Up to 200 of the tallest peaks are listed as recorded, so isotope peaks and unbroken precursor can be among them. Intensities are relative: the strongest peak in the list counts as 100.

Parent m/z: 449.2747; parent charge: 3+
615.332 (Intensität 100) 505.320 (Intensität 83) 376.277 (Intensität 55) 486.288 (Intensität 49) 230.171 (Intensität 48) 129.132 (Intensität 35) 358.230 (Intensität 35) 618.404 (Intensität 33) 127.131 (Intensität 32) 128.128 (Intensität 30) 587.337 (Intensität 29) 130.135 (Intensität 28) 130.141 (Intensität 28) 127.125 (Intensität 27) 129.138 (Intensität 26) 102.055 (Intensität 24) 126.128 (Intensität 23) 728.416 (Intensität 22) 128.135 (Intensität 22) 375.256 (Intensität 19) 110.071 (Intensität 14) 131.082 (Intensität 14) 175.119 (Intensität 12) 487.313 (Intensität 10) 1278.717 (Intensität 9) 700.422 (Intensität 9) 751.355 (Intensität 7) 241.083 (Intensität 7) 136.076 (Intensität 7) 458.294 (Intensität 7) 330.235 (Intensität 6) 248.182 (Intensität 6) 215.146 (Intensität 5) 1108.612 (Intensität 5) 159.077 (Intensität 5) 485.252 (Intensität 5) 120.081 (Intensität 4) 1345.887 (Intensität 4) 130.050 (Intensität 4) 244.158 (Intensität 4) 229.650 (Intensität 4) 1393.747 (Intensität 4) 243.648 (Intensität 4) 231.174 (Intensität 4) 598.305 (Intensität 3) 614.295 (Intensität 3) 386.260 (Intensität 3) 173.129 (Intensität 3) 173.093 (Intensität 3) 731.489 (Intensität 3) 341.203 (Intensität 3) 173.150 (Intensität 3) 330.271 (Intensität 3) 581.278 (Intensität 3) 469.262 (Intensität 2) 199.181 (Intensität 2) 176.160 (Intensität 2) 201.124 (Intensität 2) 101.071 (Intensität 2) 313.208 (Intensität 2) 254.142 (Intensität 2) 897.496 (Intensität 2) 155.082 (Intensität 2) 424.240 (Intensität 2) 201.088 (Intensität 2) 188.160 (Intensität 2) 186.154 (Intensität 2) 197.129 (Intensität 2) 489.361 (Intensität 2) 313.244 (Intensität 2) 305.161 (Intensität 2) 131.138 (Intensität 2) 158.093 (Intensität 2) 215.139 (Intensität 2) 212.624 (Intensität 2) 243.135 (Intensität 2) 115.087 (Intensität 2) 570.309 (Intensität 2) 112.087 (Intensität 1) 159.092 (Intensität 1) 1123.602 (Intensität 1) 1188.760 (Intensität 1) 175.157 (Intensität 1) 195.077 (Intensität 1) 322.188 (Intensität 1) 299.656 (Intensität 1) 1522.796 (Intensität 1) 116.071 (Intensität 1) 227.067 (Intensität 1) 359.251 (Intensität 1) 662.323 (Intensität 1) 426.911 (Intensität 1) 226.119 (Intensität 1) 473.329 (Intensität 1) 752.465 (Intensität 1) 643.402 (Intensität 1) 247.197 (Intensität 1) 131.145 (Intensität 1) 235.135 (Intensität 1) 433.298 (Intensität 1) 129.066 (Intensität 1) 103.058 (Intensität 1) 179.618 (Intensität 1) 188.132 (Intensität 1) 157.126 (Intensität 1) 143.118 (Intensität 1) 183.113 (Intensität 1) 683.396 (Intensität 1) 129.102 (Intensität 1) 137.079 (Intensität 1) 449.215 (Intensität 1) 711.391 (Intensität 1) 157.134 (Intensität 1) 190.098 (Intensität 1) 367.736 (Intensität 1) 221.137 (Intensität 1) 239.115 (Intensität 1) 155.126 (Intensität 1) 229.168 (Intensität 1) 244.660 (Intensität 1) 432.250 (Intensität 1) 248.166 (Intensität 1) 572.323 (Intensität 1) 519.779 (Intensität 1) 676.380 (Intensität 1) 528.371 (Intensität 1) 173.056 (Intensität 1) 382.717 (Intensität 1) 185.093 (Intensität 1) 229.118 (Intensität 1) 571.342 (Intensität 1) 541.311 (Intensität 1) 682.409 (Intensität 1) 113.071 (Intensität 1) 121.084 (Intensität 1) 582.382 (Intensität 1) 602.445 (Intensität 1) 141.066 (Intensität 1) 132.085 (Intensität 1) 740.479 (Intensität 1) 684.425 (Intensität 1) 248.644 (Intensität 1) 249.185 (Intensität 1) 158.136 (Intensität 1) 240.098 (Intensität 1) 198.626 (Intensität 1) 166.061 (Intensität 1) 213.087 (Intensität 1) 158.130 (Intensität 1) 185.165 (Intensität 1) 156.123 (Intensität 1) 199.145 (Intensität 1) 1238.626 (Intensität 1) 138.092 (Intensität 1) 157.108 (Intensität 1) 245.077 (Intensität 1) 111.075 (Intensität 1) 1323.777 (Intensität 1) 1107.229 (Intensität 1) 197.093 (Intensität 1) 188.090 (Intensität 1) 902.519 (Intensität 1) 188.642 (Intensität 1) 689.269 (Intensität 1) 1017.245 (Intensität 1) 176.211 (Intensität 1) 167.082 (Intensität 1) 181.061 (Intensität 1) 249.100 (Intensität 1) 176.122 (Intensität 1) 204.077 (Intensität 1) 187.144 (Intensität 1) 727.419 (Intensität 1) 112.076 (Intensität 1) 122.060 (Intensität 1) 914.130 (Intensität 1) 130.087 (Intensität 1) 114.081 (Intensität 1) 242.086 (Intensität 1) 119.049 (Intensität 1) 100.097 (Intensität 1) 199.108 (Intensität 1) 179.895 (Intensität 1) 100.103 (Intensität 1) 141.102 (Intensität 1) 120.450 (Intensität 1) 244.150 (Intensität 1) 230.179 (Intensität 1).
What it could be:
1) [+229.1629]-QQEILEK[+229.1629] (confidence 55%)
2) [+229.1629]-QQELIEK[+229.1629] (confidence 35%)
3) [+229.1629]-QQELLEK[+229.1629] (confidence 10%)
These differ only by I and L, which have the same mass.
Peak labels for the leading candidate:
mz,ion
101.071,imm Q
102.055,imm E
103.058,imm E isotope
126.128,tag reporter
127.125,tag reporter
127.131,tag reporter
128.128,tag reporter
128.135,tag reporter
129.132,tag reporter
129.138,tag reporter
130.135,tag reporter
130.141,tag reporter
131.138,tag reporter
131.145,tag reporter
188.642,y1^2
215.139,int EI-CO
230.171,whole tag
231.174,whole tag isotope
243.135,int EI
244.158,y2-H2O^2
244.660,y2-H2O^2 isotope
330.235,a1
358.230,b1
359.251,y1-NH3
376.277,y1
458.294,a2
469.262,b2-NH3
486.288,b2
487.313,y2-H2O
505.320,y2
587.337,a3
598.305,b3-NH3
615.332,b3
618.404,y3
700.422,a4
711.391,b4-NH3
728.416,b4
731.489,y4

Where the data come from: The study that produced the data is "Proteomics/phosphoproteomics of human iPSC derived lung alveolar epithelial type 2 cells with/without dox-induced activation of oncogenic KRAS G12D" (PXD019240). The sample analysed here came from Homo sapiens. Experimental condition: strain: iPSC line with NKX2-1 GFP and SFTPC tdTomato reporters; material: iPSC-derived alveolar epithelial type 2 cells; genotype: doxycycline-inducible KRAS G12D in AAVS1; extract: whole proteome; tmt mix: doxycycline vs vehicle. Proteolysis was carried out with trypsin. Instrument: Q Exactive HF-X. Multiply charged fragments may be listed at their singly charged m/z, since the data were charge-deconvoluted.